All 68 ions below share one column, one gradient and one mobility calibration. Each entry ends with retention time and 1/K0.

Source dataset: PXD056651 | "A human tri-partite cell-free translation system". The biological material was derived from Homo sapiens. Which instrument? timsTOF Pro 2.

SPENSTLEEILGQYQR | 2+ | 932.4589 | 87.6 min | 1.109
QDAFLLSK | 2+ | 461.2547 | 51.6 min | 0.796
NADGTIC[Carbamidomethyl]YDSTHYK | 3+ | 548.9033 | 28.5 min | 0.828
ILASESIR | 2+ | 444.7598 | 32.4 min | 0.802
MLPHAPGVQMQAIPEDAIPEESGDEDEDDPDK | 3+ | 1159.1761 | 77.5 min | 1.077
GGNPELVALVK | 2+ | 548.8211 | 63.9 min | 0.848
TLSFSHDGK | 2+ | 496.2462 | 19.4 min | 0.848
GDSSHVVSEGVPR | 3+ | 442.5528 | 22.4 min | 0.715
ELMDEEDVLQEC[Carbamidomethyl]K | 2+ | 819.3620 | 61.6 min | 1.051
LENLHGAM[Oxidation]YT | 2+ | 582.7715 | 32.3 min | 0.876
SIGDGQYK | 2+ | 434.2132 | 15.6 min | 0.776
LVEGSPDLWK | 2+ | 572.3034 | 60.2 min | 0.873
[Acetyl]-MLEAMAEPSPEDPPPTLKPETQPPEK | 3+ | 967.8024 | 87.8 min | 1.063
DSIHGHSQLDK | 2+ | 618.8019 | 9.5 min | 0.913
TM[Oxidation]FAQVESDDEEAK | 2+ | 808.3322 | 33.8 min | 1.052
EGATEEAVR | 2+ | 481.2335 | 12.5 min | 0.808
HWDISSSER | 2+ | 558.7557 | 25.7 min | 0.851
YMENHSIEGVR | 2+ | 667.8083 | 25.9 min | 0.982
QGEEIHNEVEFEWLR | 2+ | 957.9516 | 75.3 min | 1.120
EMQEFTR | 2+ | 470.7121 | 24.8 min | 0.804
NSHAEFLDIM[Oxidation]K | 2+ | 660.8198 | 44.6 min | 0.943
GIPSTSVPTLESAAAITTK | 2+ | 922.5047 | 78.8 min | 1.119
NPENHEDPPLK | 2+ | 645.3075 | 16.2 min | 0.904
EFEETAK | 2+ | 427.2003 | 13.9 min | 0.783
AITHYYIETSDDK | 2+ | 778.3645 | 36.0 min | 1.038
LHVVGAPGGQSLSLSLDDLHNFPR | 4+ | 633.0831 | 85.1 min | 0.903
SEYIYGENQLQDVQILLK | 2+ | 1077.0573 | 98.6 min | 1.235
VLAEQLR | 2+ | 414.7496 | 30.5 min | 0.774
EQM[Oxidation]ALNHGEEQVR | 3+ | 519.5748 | 15.5 min | 0.819
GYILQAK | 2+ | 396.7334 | 33.8 min | 0.753
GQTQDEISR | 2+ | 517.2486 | 11.9 min | 0.808
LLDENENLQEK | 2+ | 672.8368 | 35.7 min | 0.972
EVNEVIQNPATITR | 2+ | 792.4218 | 56.8 min | 1.016
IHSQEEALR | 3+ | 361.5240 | 12.7 min | 0.676
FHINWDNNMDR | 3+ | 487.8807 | 56.1 min | 0.734
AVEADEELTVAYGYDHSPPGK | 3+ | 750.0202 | 59.3 min | 1.012
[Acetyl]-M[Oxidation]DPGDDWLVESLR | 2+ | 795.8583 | 103.2 min | 1.055
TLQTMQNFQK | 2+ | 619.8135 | 38.2 min | 0.913
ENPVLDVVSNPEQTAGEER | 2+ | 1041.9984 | 70.4 min | 1.164
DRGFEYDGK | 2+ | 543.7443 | 20.7 min | 0.839
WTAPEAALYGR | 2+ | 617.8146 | 61.9 min | 0.951
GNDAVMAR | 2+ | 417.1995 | 13.9 min | 0.747
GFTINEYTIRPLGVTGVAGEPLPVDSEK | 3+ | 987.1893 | 95.1 min | 1.034
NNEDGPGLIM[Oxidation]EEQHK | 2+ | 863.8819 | 30.2 min | 1.036
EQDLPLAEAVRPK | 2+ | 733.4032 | 55.9 min | 1.033
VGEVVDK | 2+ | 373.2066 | 14.1 min | 0.707
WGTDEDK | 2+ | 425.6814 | 14.5 min | 0.741
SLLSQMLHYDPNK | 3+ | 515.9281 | 78.9 min | 0.822
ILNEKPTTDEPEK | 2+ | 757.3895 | 21.4 min | 1.022
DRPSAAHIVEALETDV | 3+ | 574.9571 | 82.4 min | 0.790
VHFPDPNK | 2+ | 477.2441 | 25.8 min | 0.770
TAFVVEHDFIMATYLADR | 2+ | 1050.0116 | 95.4 min | 1.218
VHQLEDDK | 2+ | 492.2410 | 9.1 min | 0.807
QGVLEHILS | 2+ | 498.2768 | 67.2 min | 0.817
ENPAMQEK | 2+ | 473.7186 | 11.2 min | 0.796
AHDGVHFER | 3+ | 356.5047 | 12.5 min | 0.708
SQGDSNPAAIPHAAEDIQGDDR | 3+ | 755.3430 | 45.3 min | 0.906
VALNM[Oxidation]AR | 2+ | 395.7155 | 16.6 min | 0.746
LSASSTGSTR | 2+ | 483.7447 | 9.9 min | 0.794
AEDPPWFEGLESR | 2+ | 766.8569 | 81.8 min | 1.009
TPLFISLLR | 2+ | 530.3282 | 99.9 min | 0.864
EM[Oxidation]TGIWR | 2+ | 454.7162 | 34.3 min | 0.763
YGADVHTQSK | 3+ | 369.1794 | 10.0 min | 0.707
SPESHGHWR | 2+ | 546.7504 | 8.9 min | 0.872
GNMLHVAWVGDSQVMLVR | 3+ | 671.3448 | 86.5 min | 0.958
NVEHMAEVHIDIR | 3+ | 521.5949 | 50.2 min | 0.793
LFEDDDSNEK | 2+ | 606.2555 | 24.9 min | 0.911
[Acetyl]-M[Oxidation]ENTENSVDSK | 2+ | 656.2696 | 16.7 min | 0.971